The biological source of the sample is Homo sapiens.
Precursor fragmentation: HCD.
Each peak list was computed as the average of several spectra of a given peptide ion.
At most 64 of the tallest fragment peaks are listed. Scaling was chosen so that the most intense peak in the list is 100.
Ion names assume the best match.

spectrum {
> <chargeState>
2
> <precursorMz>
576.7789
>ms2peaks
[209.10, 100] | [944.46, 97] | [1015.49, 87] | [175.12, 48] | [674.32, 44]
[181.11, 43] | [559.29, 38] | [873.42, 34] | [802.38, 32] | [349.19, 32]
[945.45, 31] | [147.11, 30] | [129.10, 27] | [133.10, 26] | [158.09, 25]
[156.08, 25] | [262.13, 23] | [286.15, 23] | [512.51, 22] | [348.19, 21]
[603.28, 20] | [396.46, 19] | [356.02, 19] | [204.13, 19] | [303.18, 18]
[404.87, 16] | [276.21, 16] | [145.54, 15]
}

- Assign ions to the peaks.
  {"y(1) +R": 175.12, "y(3) +AG": 303.18, "y(6) +GNE": 603.28, "y(7) +A": 674.32, "y(8) +Q": 802.38, "y(9) +A": 873.42, "y(10) +A": 944.46, "y(11) +A": 1015.49, "b(2) +HA": 209.10, "y(1)-NH3": 158.09, "y(3)-NH3": 286.15, "b(3)-H2O": 262.13, "a(2)": 181.11, "y(10)+i": 945.45}

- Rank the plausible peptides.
  HAAAQAGNEAGR
Match probability: 99%
Other contenders: nothing close

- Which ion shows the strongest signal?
  The annotation at m/z 209.10 is b(2), which stands for the first 2 residues (HA), charge 1+.